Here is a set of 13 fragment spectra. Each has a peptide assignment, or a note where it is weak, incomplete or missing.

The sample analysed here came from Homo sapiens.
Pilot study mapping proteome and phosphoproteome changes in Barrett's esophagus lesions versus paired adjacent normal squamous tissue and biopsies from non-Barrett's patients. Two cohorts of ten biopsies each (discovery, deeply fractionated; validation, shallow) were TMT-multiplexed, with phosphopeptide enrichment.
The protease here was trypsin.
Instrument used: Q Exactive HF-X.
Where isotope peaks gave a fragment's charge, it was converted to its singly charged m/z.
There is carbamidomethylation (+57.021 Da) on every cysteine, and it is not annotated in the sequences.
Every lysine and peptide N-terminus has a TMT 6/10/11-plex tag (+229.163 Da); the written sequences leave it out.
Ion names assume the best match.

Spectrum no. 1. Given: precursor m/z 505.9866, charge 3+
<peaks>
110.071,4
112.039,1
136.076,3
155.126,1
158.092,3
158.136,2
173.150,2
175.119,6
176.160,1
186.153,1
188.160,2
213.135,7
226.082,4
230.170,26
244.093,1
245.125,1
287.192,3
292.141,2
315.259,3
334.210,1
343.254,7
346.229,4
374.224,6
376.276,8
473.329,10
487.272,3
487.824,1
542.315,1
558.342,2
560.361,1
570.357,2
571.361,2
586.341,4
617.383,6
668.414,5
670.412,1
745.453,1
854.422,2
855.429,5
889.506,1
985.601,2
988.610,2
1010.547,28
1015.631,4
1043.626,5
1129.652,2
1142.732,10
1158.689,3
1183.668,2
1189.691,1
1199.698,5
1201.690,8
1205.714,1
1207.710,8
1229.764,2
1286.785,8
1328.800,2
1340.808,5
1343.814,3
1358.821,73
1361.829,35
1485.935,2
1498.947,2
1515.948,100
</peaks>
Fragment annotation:
| m/z | ion |
|---|---|
| 376.276 | y1 |
| 473.329 | y2 |
| 560.361 | y3 |
| 617.383 | y4 |
| 487.824 | y5 2+ |
| 1142.732 | y7 |
| 1229.764 | y8 |
| 287.192 | b1 |
| 374.224 | b2 |
| 542.315 | b4 |
| 1043.626 | b7 |
| 346.229 | a2 |
| 1015.631 | a7 |
| 1515.948 | precursor |
| 230.170 | whole tag |
Suggested sequence: GSPAKGSPK
Match probability: 0.90
Mods: only the fixed ones | Backbone bonds with an ion: 7 of 8 | Species: Homo sapiens | Observed mass: 1514.938 Da

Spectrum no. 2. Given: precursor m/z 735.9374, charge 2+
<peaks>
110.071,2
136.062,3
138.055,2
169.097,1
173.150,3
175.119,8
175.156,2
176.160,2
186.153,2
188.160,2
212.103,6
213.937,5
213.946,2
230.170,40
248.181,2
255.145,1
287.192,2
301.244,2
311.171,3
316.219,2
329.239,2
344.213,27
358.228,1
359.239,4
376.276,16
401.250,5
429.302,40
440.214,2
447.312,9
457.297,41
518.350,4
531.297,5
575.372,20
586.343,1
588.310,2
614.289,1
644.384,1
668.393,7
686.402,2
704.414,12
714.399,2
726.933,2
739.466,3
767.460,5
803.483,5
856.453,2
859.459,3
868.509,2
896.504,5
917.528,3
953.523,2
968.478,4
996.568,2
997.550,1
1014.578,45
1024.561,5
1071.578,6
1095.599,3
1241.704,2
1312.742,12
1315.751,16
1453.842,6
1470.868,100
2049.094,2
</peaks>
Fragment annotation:
| m/z | ion |
|---|---|
| 376.276 | y1 |
| 447.312 | y2 |
| 518.350 | y3 |
| 575.372 | y4 |
| 704.414 | y5 |
| 803.483 | y6 |
| 917.528 | y7 |
| 1014.578 | y8 |
| 287.192 | b1 |
| 344.213 | b2 |
| 457.297 | b3 |
| 668.393 | b5 |
| 767.460 | b6 |
| 896.504 | b7 |
| 953.523 | b8 |
| 1024.561 | b9 |
| 1095.599 | b10 |
| 686.402 | y5-H2O |
| 996.568 | y8-H2O |
| 997.550 | y8-NH3 |
| 316.219 | a2 |
| 429.302 | a3 |
| 739.466 | a6 |
| 868.509 | a7 |
| 726.933 | precursor-H2O 2+ |
| 1470.868 | precursor |
| 212.103 | internal PN |
| 311.171 | internal PNV |
| 440.214 | internal PNVE |
| 230.170 | whole tag |
Suggested sequence: GGIPNVEGAAK
Match probability: 0.99
Mods: only the fixed ones | Backbone bonds with an ion: 10 of 10 | Species: Homo sapiens | Observed mass: 1469.860 Da

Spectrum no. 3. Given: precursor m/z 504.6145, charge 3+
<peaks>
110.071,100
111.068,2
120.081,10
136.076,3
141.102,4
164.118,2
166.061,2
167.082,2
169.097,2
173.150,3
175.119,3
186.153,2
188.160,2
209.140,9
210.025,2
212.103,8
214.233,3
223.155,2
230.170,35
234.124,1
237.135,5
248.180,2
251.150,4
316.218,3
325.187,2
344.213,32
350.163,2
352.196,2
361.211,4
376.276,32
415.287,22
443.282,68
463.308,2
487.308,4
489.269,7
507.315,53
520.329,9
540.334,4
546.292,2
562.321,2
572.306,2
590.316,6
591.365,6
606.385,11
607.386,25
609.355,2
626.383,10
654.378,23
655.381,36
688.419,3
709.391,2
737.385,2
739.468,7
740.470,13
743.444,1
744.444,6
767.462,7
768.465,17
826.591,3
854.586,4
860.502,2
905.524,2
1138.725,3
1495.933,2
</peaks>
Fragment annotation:
| m/z | ion |
|---|---|
| 376.276 | y1 |
| 463.308 | y2 |
| 520.329 | y3 |
| 591.365 | y4 |
| 688.419 | y5 |
| 361.211 | b1 |
| 489.269 | b2 |
| 590.316 | b3 |
| 737.385 | b4 |
| 223.155 | y2-H2O 2+ |
| 572.306 | b3-H2O |
| 562.321 | a3 |
| 709.391 | a4 |
| 120.081 | immonium F |
| 230.170 | whole tag |
Suggested sequence: MQTFSPAGSK
Match probability: 0.90
Mods: only the fixed ones | Backbone bonds with an ion: 9 of 9 | Species: Homo sapiens | Observed mass: 1510.822 Da

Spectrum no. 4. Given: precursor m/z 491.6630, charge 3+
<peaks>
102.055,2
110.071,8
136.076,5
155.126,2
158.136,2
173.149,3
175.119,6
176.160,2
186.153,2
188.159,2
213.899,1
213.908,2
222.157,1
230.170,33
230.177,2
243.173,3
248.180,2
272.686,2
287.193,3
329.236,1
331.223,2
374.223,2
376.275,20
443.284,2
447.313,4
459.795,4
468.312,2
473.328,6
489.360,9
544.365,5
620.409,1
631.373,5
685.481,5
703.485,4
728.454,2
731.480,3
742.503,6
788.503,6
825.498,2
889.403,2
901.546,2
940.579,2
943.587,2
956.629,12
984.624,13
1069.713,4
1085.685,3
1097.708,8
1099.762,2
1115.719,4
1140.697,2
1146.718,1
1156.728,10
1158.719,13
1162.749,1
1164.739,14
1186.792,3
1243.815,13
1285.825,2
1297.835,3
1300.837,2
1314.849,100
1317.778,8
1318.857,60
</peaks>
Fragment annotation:
| m/z | ion |
|---|---|
| 376.275 | y1 |
| 489.360 | y2 |
| 685.481 | y4 |
| 742.503 | y5 |
| 1099.762 | y6 |
| 1186.792 | y7 |
| 287.193 | b1 |
| 374.223 | b2 |
| 731.480 | b3 |
| 788.503 | b4 |
| 443.284 | b5 2+ |
| 984.624 | b6 |
| 1097.708 | b7 |
| 703.485 | a3 |
| 956.629 | a6 |
| 1069.713 | a7 |
| 230.170 | whole tag |
Suggested sequence: GSKGPVIK
Match probability: 0.99
Mods: only the fixed ones | Backbone bonds with an ion: 7 of 7 | Species: Homo sapiens | Observed mass: 1471.967 Da

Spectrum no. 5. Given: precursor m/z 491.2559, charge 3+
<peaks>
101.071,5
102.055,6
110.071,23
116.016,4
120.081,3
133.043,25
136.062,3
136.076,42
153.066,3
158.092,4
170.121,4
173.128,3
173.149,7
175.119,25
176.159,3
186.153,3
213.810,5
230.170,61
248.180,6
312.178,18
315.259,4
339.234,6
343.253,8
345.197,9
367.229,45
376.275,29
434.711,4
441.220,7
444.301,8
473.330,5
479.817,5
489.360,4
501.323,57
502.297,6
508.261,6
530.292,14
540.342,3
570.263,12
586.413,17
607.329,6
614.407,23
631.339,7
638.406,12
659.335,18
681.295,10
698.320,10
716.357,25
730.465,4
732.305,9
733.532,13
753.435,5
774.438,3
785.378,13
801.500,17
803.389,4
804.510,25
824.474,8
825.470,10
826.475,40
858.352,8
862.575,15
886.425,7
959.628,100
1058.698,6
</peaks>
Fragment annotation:
| m/z | ion |
|---|---|
| 175.119 | y1 |
| 312.178 | y2 |
| 441.220 | y3 |
| 570.263 | y4 |
| 698.320 | y5 |
| 858.352 | y6 |
| 343.253 | b1 |
| 444.301 | b2 |
| 501.323 | b3 |
| 614.407 | b4 |
| 774.438 | b5 |
| 158.092 | y1-NH3 |
| 681.295 | y5-NH3 |
| 315.259 | a1 |
| 473.330 | a3 |
| 586.413 | a4 |
| 101.071 | immonium Q |
| 102.055 | immonium E |
| 110.071 | immonium H |
| 133.043 | immonium C(cam) |
| 230.170 | whole tag |
Suggested sequence: ITGLCQEEHR
Match probability: 0.99
Mods: only the fixed ones | Backbone bonds with an ion: 9 of 9 | Species: Homo sapiens | Observed mass: 1470.746 Da

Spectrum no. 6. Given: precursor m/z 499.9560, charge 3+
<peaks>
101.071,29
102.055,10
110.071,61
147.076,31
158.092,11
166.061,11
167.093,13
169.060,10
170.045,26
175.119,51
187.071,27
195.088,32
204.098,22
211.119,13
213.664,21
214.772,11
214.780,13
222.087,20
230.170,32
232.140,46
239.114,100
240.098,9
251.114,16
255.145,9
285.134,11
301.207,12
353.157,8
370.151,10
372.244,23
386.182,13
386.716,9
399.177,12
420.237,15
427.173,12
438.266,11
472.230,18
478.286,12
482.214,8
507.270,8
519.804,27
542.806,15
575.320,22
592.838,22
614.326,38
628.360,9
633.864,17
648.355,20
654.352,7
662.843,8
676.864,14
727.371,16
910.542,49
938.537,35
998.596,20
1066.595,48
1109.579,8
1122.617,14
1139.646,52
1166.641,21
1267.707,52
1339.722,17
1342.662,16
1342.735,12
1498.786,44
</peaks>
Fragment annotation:
| m/z | ion |
|---|---|
| 175.119 | y1 |
| 232.140 | y2 |
| 301.207 | b1 |
| 438.266 | b2 |
| 633.864 | b7 2+ |
| 158.092 | y1-NH3 |
| 101.071 | immonium Q |
| 102.055 | immonium E |
| 110.071 | immonium H |
| 230.170 | whole tag |
Suggested sequence: AHVQKEDGR
Match probability: 0.95
Mods: only the fixed ones | Backbone bonds with an ion: 4 of 8 | Species: Homo sapiens | Observed mass: 1496.846 Da

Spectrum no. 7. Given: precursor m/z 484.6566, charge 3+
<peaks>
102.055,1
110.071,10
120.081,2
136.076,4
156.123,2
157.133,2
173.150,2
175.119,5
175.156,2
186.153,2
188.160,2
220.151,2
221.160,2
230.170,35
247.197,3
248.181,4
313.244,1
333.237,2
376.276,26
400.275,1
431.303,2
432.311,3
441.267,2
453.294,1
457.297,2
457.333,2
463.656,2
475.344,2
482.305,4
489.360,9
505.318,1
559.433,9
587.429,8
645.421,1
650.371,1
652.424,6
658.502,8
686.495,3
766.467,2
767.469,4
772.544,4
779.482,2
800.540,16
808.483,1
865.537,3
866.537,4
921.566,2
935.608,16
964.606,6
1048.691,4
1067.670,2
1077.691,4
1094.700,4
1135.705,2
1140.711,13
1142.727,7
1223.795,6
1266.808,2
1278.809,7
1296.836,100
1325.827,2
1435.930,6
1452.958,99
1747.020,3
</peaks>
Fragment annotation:
| m/z | ion |
|---|---|
| 376.276 | y1 |
| 489.360 | y2 |
| 865.537 | y6 |
| 587.429 | b1 |
| 482.305 | b5 2+ |
| 559.433 | a1 |
| 120.081 | immonium F |
| 230.170 | whole tag |
Suggested sequence: KAASFLK
Match probability: 0.80
Observed mass: 1450.948 Da

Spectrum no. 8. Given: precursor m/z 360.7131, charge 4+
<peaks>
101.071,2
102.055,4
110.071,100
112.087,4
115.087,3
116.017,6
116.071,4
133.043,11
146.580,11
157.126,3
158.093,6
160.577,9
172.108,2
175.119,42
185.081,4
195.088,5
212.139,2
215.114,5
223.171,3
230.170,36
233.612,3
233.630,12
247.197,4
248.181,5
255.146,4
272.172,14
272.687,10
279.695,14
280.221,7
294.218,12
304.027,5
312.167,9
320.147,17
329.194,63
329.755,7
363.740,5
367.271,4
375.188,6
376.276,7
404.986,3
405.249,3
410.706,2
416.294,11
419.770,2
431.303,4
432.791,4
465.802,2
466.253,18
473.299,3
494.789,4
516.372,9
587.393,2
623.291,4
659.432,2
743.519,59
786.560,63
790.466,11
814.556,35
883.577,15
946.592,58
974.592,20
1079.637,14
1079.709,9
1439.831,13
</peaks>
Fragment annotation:
| m/z | ion |
|---|---|
| 175.119 | y1 |
| 272.172 | y2 |
| 329.194 | y3 |
| 466.253 | y4 |
| 233.630 | y4 2+ |
| 294.218 | b1 2+ |
| 743.519 | b3 |
| 814.556 | b4 |
| 974.592 | b5 |
| 158.093 | y1-NH3 |
| 255.146 | y2-NH3 |
| 312.167 | y3-NH3 |
| 786.560 | a4 |
| 946.592 | a5 |
| 1439.831 | precursor |
| 195.088 | internal HG |
| 110.071 | immonium H |
| 112.087 | immonium R-NH3 |
| 133.043 | immonium C(cam) |
| 230.170 | whole tag |
Suggested sequence: KVGACHGPR
Match probability: 0.99
Mods: only the fixed ones | Backbone bonds with an ion: 7 of 8 | Species: Homo sapiens | Observed mass: 1438.823 Da

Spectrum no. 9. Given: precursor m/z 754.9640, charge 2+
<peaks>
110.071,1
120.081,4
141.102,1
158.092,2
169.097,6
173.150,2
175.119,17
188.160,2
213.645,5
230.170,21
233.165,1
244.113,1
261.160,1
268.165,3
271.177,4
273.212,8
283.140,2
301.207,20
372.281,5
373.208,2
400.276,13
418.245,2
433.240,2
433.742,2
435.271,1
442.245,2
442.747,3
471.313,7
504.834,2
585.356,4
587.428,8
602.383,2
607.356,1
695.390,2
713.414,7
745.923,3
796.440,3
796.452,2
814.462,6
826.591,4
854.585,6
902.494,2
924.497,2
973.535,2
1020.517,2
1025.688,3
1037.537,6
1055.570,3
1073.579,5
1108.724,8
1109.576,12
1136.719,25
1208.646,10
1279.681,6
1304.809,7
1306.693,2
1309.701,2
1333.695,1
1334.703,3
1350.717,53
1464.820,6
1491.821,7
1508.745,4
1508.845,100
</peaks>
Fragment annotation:
| m/z | ion |
|---|---|
| 373.208 | y4 |
| 587.428 | b1 |
| 854.585 | b4 |
| 504.834 | b6 2+ |
| 1136.719 | b7 |
| 1304.809 | b9 |
| 826.591 | a4 |
| 1108.724 | a7 |
| 230.170 | whole tag |
Suggested sequence: KPGLPGQPAVS
Match probability: 0.90
Mods: only the fixed ones | Backbone bonds with an ion: 5 of 10 | Species: Homo sapiens | Observed mass: 1507.913 Da

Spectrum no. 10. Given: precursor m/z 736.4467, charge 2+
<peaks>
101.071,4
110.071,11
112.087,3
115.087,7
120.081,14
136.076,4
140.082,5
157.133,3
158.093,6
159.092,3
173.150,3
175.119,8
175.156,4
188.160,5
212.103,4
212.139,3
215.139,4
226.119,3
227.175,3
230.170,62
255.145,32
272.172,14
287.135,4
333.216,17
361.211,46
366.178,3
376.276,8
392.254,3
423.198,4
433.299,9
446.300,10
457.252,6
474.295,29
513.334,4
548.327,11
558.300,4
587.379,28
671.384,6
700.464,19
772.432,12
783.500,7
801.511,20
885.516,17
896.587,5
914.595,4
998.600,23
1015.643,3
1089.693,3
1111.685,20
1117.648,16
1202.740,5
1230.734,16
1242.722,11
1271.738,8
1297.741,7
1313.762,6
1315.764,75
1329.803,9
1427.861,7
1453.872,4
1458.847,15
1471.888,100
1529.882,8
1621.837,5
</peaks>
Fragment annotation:
| m/z | ion |
|---|---|
| 175.119 | y1 |
| 272.172 | y2 |
| 457.252 | y4 |
| 558.300 | y5 |
| 671.384 | y6 |
| 772.432 | y7 |
| 885.516 | y8 |
| 998.600 | y9 |
| 1111.685 | y10 |
| 361.211 | b1 |
| 474.295 | b2 |
| 587.379 | b3 |
| 700.464 | b4 |
| 801.511 | b5 |
| 914.595 | b6 |
| 1015.643 | b7 |
| 158.093 | y1-NH3 |
| 255.145 | y2-NH3 |
| 783.500 | b5-H2O |
| 896.587 | b6-H2O |
| 333.216 | a1 |
| 446.300 | a2 |
| 1471.888 | precursor |
| 215.139 | internal LT |
| 226.119 | internal QP |
| 227.175 | internal IL |
| 287.135 | internal TGQ |
| 101.071 | immonium Q |
| 112.087 | immonium R-NH3 |
| 230.170 | whole tag |
Suggested sequence: MILLTLTGQPR
Match probability: 0.99
Mods: only the fixed ones | Backbone bonds with an ion: 9 of 10 | Species: Homo sapiens | Observed mass: 1470.879 Da

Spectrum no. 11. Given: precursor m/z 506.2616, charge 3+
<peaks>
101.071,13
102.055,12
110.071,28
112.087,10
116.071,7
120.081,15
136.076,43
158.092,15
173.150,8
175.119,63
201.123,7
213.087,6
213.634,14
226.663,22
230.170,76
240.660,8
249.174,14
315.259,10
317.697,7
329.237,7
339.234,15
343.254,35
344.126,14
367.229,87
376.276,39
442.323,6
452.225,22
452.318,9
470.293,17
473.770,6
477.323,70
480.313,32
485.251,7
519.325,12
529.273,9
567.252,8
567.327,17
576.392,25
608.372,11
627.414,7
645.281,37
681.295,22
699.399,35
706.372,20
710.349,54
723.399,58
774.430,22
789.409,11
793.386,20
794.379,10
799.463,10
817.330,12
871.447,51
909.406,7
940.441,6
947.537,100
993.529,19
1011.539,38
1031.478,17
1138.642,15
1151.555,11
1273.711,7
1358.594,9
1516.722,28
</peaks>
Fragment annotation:
| m/z | ion |
|---|---|
| 175.119 | y1 |
| 452.225 | y3 |
| 567.252 | y4 |
| 681.295 | y5 |
| 794.379 | y6 |
| 909.406 | y7 |
| 343.254 | b1 |
| 480.313 | b2 |
| 240.660 | b2 2+ |
| 608.372 | b3 |
| 723.399 | b4 |
| 158.092 | y1-NH3 |
| 706.372 | b4-NH3 |
| 315.259 | a1 |
| 452.318 | a2 |
| 101.071 | immonium Q |
| 110.071 | immonium H |
| 112.087 | immonium R-NH3 |
| 136.076 | immonium Y |
| 230.170 | whole tag |
Suggested sequence: LHQDINDYNR
Match probability: 0.99
Mods: only the fixed ones | Backbone bonds with an ion: 8 of 9 | Species: Homo sapiens | Observed mass: 1515.763 Da

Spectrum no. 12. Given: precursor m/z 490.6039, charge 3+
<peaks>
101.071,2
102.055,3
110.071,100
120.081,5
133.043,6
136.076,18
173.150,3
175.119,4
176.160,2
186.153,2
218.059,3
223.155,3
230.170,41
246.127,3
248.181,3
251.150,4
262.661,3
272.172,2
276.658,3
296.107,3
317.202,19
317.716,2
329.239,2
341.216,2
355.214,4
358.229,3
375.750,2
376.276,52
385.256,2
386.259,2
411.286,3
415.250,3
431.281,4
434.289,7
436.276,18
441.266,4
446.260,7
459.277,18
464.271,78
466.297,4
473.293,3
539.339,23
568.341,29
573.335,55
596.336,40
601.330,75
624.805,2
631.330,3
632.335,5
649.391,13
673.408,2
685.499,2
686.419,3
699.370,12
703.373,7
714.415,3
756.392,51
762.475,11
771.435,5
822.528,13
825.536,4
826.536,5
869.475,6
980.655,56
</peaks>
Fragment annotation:
| m/z | ion |
|---|---|
| 376.276 | y1 |
| 539.339 | y2 |
| 699.370 | y3 |
| 756.392 | y4 |
| 869.475 | y5 |
| 317.202 | b1 |
| 464.271 | b2 |
| 601.330 | b3 |
| 714.415 | b4 |
| 771.435 | b5 |
| 446.260 | b2-H2O |
| 436.276 | a2 |
| 573.335 | a3 |
| 686.419 | a4 |
| 218.059 | internal GC |
| 223.155 | internal HI-CO |
| 251.150 | internal HI |
| 110.071 | immonium H |
| 120.081 | immonium F |
| 133.043 | immonium C(cam) |
| 136.076 | immonium Y |
| 230.170 | whole tag |
Suggested sequence: SFHIGCYK
Match probability: 0.99
Mods: only the fixed ones | Backbone bonds with an ion: 7 of 7 | Species: Homo sapiens | Observed mass: 1468.790 Da

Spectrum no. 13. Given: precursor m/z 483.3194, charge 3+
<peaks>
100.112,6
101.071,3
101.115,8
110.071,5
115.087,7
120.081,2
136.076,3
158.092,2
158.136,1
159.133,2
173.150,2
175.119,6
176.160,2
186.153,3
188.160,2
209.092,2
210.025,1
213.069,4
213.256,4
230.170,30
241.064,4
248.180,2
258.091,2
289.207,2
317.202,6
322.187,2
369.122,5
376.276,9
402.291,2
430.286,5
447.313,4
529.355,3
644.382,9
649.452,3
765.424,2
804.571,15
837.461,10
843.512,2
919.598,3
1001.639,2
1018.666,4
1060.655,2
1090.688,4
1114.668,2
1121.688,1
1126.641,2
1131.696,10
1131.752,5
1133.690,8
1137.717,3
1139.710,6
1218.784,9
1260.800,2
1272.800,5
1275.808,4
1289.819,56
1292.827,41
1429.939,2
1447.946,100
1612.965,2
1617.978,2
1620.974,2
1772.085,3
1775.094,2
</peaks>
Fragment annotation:
| m/z | ion |
|---|---|
| 376.276 | y1 |
| 447.313 | y2 |
| 804.571 | y3 |
| 919.598 | y4 |
| 1018.666 | y5 |
| 1131.752 | y6 |
| 317.202 | b1 |
| 430.286 | b2 |
| 529.355 | b3 |
| 644.382 | b4 |
| 1001.639 | b5 |
| 289.207 | a1 |
| 402.291 | a2 |
| 1447.946 | precursor |
| 230.170 | whole tag |
Suggested sequence: SLVDKAK
Match probability: 0.90
Mods: only the fixed ones | Backbone bonds with an ion: 6 of 6 | Species: Homo sapiens | Observed mass: 1446.936 Da